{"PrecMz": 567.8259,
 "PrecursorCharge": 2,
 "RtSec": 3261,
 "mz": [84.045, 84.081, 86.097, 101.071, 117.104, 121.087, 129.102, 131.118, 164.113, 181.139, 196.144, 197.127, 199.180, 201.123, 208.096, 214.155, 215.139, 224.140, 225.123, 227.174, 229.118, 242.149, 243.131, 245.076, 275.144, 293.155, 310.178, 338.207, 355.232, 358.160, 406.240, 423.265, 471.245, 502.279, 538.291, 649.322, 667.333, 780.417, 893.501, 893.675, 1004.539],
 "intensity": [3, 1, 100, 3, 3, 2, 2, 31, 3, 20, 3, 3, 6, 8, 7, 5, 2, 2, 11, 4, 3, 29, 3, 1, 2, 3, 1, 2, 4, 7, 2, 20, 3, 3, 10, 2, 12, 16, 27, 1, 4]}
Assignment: IQIGTQAIER[Label:13C(6)]
Estimated probability: 0.90
Modified residues: a heavy SILAC label on R10 | Cleavages seen: 5 of 9 | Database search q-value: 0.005 | Observed mass: 1133.637 Da
Assigned peaks: 86.097: L/I immonium, 242.149: b2, 893.501: y8, 423.265: y3, 181.139: y1, 780.417: y7, 225.123: b2-NH3, 214.155: a2, 355.232: b3, 1004.539: y9-NH3, 502.279: y9-H2O 2+, 243.131: IE internal, 84.045: E-H2O immonium, 293.155: y2-NH3, 101.071: Q immonium, 164.113: y1-NH3, 224.140: b2-H2O, 406.240: y3-NH3, 215.139: IE-CO internal, 338.207: b3-NH3, 310.178: y2

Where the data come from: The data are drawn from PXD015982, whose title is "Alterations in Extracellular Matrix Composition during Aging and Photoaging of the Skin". The sample was prepared from Homo sapiens. Sample details: material: skin, inner arm (sun-protected). The sample was digested using trypsin. Tandem mass spectra were obtained on LTQ Orbitrap Velos.